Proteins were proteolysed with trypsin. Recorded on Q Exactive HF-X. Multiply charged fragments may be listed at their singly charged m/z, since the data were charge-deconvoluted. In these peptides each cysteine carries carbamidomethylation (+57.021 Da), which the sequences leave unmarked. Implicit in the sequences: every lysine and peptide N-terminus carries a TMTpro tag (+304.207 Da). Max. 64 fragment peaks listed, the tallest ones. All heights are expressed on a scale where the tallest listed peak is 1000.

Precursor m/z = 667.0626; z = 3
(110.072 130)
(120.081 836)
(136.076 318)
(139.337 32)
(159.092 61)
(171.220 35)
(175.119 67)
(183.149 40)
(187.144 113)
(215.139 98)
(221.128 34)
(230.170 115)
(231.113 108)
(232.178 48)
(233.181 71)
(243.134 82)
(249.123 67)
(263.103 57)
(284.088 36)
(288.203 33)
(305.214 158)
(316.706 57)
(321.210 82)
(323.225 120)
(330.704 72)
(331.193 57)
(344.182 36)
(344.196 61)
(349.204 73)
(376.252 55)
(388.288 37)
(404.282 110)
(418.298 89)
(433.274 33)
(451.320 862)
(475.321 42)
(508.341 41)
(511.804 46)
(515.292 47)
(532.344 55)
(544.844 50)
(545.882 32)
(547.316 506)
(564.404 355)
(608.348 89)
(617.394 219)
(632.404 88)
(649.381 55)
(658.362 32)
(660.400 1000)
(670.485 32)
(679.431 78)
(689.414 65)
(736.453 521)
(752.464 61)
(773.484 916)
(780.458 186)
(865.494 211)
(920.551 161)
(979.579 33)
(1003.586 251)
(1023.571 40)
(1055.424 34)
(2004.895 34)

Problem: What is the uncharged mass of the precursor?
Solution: With 1.00728 as the proton mass, (m/z − 1.00728) × 3 = 1998.166 Da.

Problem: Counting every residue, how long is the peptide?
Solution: Peptide length = 13 residues.

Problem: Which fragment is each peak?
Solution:
m/z 120.081: immonium F
m/z 187.144: internal TL-CO
m/z 215.139: internal TL
m/z 221.128: internal FT-CO
m/z 231.113: internal FT-H2O
m/z 243.134: internal LE
m/z 249.123: internal FT
m/z 305.214: whole tag
m/z 344.182: internal TLE
m/z 376.252: b1
m/z 433.274: b2
m/z 451.320: y1
m/z 547.316: b3
m/z 564.404: y2
m/z 632.404: a4
m/z 660.400: b4
m/z 679.431: y3
m/z 736.453: y4
m/z 773.484: b5
m/z 865.494: y5
m/z 920.551: b6
m/z 1003.586: b7-H2O

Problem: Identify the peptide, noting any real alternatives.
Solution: AGNILFTLEGDIK
Reliability: 99%

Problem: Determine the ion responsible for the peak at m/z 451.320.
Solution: The ion at m/z 451.320 is y1, corresponding to the last residue (K), charge 1+.